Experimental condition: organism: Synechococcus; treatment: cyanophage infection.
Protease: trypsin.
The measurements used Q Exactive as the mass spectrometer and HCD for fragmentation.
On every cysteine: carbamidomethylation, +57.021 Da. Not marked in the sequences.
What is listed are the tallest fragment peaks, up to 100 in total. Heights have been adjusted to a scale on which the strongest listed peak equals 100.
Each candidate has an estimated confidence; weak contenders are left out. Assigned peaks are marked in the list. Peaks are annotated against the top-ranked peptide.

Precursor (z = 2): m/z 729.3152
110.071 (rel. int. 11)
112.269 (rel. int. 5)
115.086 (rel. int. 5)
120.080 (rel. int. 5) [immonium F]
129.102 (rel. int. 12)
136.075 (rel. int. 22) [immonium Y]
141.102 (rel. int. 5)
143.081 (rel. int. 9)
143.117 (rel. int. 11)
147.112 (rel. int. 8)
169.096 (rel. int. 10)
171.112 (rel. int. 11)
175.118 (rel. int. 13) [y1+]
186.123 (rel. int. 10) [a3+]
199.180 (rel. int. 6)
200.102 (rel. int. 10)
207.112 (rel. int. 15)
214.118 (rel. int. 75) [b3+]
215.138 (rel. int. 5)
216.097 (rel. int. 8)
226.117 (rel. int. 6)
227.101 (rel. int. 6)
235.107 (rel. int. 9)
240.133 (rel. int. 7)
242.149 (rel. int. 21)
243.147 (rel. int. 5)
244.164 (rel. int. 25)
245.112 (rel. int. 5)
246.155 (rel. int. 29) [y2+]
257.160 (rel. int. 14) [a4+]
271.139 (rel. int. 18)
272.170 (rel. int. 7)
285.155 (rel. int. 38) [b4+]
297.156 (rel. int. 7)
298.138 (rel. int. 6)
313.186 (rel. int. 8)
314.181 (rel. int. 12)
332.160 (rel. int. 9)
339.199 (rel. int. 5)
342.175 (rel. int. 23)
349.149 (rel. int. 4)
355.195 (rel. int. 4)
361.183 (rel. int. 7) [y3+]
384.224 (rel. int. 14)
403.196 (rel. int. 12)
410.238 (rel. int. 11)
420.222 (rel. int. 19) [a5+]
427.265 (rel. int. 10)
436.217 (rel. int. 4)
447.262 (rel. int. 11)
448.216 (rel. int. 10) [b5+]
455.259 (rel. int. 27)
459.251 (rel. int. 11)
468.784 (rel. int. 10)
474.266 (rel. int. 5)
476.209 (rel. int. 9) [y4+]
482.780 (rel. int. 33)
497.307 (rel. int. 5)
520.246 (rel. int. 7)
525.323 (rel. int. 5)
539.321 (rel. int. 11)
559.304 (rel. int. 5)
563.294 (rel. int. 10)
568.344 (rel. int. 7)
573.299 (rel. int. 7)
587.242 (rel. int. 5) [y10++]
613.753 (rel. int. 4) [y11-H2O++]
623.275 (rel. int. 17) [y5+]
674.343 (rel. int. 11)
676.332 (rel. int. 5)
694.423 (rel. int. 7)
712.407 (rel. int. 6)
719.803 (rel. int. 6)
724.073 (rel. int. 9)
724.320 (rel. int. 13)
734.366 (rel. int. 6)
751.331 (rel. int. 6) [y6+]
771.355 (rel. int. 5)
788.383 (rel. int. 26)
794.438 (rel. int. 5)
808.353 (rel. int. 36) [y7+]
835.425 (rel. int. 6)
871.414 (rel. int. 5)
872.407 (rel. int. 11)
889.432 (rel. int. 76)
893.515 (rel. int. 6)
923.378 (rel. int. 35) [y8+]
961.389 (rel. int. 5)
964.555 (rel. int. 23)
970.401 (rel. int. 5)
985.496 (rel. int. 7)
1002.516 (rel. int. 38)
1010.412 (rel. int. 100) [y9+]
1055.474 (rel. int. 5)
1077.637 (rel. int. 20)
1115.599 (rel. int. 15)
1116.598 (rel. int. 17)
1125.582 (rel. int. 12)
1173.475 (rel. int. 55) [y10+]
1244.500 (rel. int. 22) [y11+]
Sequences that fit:
1) GGVAYSDGQFDDAR (99%)
PTMs: none; Formula: C61H88N18O24; Monoisotopic mass: 1456.6219 Da; Matched intensity: 38%; Bond coverage: 11 of 13; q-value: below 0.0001